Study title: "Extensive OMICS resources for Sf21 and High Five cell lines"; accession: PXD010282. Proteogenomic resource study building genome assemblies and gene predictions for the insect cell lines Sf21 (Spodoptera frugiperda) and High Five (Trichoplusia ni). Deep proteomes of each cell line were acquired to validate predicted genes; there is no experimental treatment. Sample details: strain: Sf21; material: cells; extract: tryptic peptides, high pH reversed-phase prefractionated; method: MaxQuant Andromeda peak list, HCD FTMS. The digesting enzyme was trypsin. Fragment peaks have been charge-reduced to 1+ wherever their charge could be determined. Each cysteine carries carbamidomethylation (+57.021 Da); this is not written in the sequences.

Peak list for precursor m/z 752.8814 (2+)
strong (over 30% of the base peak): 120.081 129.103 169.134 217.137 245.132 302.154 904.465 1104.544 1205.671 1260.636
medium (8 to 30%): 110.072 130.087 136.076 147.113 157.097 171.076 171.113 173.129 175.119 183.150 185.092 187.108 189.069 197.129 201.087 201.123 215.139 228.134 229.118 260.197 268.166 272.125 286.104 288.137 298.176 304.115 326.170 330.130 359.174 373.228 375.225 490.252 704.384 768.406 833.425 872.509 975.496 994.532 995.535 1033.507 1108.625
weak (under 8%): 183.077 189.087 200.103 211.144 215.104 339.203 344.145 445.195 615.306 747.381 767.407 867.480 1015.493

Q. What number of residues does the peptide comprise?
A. Number of residues: 14.

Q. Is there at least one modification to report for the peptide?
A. No, nothing to report.

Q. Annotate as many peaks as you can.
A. y1 at 147.113; y2 at 260.197; y3 at 375.225; y4 at 490.252; y6 at 704.384; y7 at 833.425; y8 at 904.465; y9 at 1033.507; y10 at 1104.544; y12 at 1260.636; b2 at 245.132; b3 at 302.154; y1-18 at 129.103; y1-17 at 130.087; a2 at 217.137; int(GVA) at 228.134; int(AEA) at 272.125; int(MGV) at 288.137; int(EAE) at 330.130; int(IDD) at 344.145; int(MGVA) at 359.174; int(TIDD) at 445.195

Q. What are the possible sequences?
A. IMGVAEAETIDDLK, 0.99

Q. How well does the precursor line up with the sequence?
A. Referenced to the computed m/z of 752.8818, the error is -0.5 ppm.

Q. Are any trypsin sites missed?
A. No, none.